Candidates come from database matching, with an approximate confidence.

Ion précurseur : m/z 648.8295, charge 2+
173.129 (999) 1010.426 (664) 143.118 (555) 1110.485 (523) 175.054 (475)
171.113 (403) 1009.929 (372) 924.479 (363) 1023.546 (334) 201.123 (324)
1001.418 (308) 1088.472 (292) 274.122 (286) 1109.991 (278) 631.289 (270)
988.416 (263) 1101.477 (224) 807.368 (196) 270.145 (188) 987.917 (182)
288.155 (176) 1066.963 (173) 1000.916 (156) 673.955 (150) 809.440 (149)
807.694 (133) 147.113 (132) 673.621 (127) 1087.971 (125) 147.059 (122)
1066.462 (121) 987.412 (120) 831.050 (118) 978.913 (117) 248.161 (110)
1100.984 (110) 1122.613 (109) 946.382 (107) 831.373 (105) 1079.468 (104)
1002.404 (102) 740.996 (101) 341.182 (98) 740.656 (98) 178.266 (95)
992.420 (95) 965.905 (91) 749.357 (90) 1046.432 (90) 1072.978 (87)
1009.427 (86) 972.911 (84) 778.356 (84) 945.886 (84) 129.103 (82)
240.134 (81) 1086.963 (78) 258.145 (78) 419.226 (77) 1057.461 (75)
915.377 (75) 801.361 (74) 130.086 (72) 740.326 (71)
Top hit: (+43.01)-MVVDSAYEVIK
P(correct): 0.90
Molecular formula: C57H93N13O19S; Monoisotopic mass: 1295.6431 Da; Mass error: +1.0 ppm; Explained intensity: 18%; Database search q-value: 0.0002; Protein match: L-lactate dehydrogenase B chain (Ldhb, P16125); Measured neutral mass: 1295.644 Da; Stretches of unproven order: S5-I10
Marked peaks:
y1-H2O+: 129.10
y1-NH3+: 130.09
a1+: 147.06
y1+: 147.11
b1+: 175.05
b2+: 274.12
y7+: 809.44
y8+: 924.48
y9+: 1023.55
y10+: 1122.61

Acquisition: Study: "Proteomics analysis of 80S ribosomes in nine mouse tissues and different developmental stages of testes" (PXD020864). Source organism: Mus musculus. Experimental condition: material: kidney; time: adult; extract: 80S ribosome (monosome) proteins. Cleaved with trypsin. Spectra were recorded on Orbitrap Fusion Lumos using HCD fragmentation.